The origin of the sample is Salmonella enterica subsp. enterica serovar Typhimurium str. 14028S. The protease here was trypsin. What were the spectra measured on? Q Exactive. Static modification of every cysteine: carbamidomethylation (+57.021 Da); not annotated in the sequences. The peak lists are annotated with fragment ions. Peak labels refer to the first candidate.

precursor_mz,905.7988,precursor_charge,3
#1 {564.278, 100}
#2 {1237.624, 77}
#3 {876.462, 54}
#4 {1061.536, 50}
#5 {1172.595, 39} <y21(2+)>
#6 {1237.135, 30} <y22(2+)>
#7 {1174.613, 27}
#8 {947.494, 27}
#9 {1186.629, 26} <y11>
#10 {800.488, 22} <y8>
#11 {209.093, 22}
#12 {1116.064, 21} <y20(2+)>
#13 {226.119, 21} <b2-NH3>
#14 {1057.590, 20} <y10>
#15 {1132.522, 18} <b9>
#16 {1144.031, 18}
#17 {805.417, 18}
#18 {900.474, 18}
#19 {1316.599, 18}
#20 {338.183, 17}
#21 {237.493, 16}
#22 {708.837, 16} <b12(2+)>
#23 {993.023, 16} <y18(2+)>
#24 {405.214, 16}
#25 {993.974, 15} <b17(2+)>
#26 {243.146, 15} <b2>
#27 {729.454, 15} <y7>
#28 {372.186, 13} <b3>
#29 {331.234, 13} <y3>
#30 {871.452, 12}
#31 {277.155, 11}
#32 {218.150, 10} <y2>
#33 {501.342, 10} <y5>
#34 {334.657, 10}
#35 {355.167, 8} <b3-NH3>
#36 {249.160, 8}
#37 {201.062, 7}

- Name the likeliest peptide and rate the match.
  NKELMDNMRNVALEEQAVEAVLAK [99%]